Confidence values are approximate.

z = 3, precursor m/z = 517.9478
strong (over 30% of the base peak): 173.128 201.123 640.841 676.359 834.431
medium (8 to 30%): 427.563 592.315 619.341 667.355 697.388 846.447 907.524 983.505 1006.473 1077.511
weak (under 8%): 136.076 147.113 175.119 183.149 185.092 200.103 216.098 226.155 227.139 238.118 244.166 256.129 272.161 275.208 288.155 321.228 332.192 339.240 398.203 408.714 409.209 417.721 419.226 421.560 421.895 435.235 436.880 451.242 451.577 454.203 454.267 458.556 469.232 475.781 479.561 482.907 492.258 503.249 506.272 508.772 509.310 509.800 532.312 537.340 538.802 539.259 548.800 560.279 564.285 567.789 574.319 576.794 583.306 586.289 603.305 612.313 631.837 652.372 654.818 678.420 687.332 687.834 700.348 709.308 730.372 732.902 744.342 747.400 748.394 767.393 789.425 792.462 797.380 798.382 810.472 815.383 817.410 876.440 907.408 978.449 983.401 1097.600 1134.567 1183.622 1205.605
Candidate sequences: {"SLAPSIHGHDYVKK": "99%"}
PTMs: none | Formula: C70H110N20O20 | Error: +0.7 ppm | Intensity explained: 59% | Bond coverage: 12 of 13 | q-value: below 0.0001 | Observed mass: 1550.822 Da | Order taken from the database: Y11-V12
Annotated peaks: 136.076 = immonium Y | 147.113 = y1 | 173.128 = a2 | 185.092 = internal PS | 201.123 = b2 | 238.118 = internal APS-H2O | 244.166 = a3 | 256.129 = internal APS | 272.161 = b3 | 275.208 = y2 | 427.563 = y11+++ | 435.235 = internal PSIH | 451.242 = y12+++ | 451.577 = y12+++ isotope | 492.258 = y8++ | 537.340 = y4 | 548.800 = y9++ | 583.306 = y10-H2O++ | 592.315 = y10++ | 631.837 = y11-H2O++ | 640.841 = y11++ | 652.372 = y5 | 667.355 = y12-H2O++ | 676.359 = y12++ | 732.902 = y13++ | 789.425 = y6 | 846.447 = y7 | 983.505 = y8 | 1183.622 = y10
Looks chimeric with: SISQSISGQK, 2+, precursor 517.78. Ions: 288.155 = b3 | 332.192 = y3 | 419.226 = y4 | 503.249 = b5 | 532.312 = y5 | 619.341 = y6 | 747.400 = y7 | 834.431 = y8

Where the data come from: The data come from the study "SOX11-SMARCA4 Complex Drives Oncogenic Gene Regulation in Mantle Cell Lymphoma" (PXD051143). Sampled organism(s): Homo sapiens. Recorded for this sample: strain: JVM2; material: nuclear protein extract; genotype: BioID2 only (control); treatment: doxycycline 0.1 ug/mL and biotin 50 uM; time: 24 h; extract: streptavidin pull-down of biotinylated proteins. The peptides result from digestion with trypsin. Acquisition: HCD on Orbitrap Fusion Lumos.